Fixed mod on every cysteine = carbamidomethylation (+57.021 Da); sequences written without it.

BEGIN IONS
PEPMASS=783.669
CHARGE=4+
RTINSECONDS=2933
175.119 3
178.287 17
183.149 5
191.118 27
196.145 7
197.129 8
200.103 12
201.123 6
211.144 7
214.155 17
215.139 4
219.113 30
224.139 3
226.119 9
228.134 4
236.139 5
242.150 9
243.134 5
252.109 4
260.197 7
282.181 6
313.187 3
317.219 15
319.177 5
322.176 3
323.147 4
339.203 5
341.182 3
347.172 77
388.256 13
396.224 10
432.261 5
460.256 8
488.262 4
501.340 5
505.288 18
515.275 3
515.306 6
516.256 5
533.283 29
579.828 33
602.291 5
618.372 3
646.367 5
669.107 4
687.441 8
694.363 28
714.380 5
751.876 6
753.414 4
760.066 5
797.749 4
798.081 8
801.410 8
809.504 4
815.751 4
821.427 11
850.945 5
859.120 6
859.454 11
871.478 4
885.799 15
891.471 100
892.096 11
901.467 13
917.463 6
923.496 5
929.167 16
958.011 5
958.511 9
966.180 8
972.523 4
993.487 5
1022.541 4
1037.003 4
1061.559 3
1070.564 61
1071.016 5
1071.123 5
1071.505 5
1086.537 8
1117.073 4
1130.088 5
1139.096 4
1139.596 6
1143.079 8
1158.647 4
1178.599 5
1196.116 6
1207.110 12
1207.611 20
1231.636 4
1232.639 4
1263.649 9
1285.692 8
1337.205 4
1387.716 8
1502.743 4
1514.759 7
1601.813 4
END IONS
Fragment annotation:
891.471 → y_26³⁺
347.172 → b_3
1070.564 → y_21²⁺
579.828 → y_11²⁺
219.113 → b_2
533.283 → internal-PLANH
694.363 → y_14²⁺
191.118 → a_2
214.155 → internal-QL-CO
929.167 → y_27³⁺
317.219 → y_3
388.256 → y_4
200.103 → internal-AQ
821.427 → y_24³⁺
859.454 → y_25³⁺ iso1
396.224 → internal-PLAN
226.119 → internal-PQ
958.511 → y_19²⁺ iso1
242.150 → internal-QL
801.410 → y_16²⁺
1387.716 → y_14
798.081 → y_23³⁺ iso1
687.441 → y_7
460.256 → b_4
197.129 → internal-IT-H2O
260.197 → y_2
211.144 → internal-LP
1139.596 → y_22²⁺ iso1
859.120 → y_25³⁺
282.181 → internal-PLA
1196.116 → y_23²⁺
751.876 → y_15²⁺
515.306 → y_10²⁺
201.123 → internal-TV
183.149 → internal-LP-CO
432.261 → a_4
319.177 → a_3
850.945 → y_17²⁺
501.340 → y_5
339.203 → internal-QLP
958.011 → y_19²⁺
1130.088 → b_21²⁺
252.109 → internal-NH
1502.743 → y_15
1158.647 → y_11
1139.096 → y_22²⁺
323.147 → internal-ANH
1601.813 → y_16
815.751 → b_23³⁺
1231.636 → y_24²⁺
797.749 → y_23³⁺
215.139 → internal-IT
313.187 → internal-AQL
1061.559 → y_21-H2O²⁺
Sequence: FAQLPLANHPQITVVDGGDERADSVLAGLK [secure]
PTMs: none | Calculated mass: 3130.6411 Da | Bond coverage: 21 of 29 | Order not shown by the fragments: F1-A2, P10-Q11, I12-T13, G17-D19, A22-D23, S24-V25, L29-K30

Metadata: The material is from Escherichia coli. Conditions of this sample: run type: fraction series; strain: K12; material: affinity pull-down eluate from cell lysate; genotype: SPA-tagged yacL; treatment: anti-FLAG pull-down, bait YacL; extract: sulfo-SDA crosslinked tryptic peptides, peptide size exclusion fraction; fraction: SEC fraction 07. For digestion, trypsin was used. Acquisition was done on Orbitrap Fusion Lumos.